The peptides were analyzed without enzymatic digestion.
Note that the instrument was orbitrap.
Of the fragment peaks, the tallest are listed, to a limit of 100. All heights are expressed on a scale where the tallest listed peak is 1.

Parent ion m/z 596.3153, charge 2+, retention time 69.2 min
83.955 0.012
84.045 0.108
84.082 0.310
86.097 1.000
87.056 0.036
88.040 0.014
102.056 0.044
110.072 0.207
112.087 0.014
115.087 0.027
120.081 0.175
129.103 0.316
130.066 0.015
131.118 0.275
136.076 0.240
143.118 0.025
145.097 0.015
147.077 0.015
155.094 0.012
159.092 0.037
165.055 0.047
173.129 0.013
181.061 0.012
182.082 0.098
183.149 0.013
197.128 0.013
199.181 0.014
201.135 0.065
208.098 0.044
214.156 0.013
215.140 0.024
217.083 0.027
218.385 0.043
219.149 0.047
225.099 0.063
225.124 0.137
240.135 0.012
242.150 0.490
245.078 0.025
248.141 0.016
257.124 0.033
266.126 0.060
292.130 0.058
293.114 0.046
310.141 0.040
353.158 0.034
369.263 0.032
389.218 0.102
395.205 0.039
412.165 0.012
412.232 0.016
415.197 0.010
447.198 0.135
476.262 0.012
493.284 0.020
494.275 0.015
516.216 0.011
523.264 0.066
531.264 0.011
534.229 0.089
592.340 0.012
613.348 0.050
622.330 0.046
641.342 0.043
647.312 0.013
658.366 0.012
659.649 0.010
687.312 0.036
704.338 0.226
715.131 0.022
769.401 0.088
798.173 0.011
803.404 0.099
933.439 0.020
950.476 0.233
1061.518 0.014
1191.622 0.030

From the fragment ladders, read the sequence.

Charge 2+ and m/z 596.3153 put the neutral mass of the precursor at 1190.616 Da.

y-ion ladder, read starting at the C-terminus, from H2O plus a proton (19.018):
y1 182.082: +163.064 = Y
y2 310.141: +128.059 = Q
y3 447.198: +137.057 = H
y4 534.229: +87.031 = S
y5 647.312: +113.083 = L/I
y6 704.338: +57.026 = G
y7 803.404: +99.066 = V
y8 950.476: +147.072 = F
What is left from the last y ion to MH+: 241.15 = a gap consistent with L/I + Q

The b-ion series, read from the N-terminus, with a start of 1.007 (one proton):
b2 242.150: +241.143 = a gap consistent with L/I + Q
b3 389.218: +147.068 = F

From these steps alone: [241.143]FVGLSHQY. Leu and Ile weigh the same, so both are written L.

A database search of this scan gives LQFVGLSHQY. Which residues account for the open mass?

241.143: LQ, 241.143 by calculation
Whole peptide: calculated 1190.608 Da, measured 1190.616.

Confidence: 99%
Matched peaks: 182.082 (y1 +Y), 310.141 (y2 +Q), 447.198 (y3 +H), 534.229 (y4 +S), 647.312 (y5 +L), 704.338 (y6 +G), 803.404 (y7 +V), 950.476 (y8 +F), 242.150 (b2 +LQ), 389.218 (b3 +F), 292.130 (y2-H2O), 293.114 (y2-NH3), 516.216 (y4-H2O), 687.312 (y6-NH3), 933.439 (y8-NH3), 1061.518 (y9-NH3), 531.264 (y9-NH3 2+), 225.124 (b2-NH3), 214.156 (a2), 1191.622 (prec), 225.099 (int. SH), 266.126 (int. HQ), 353.158 (int. SHQ), 395.205 (int. GLSH), 84.045 (Imm-Q-NH3), 86.097 (Imm-L/I), 110.072 (Imm-H), 120.081 (Imm-F), 136.076 (Imm-Y)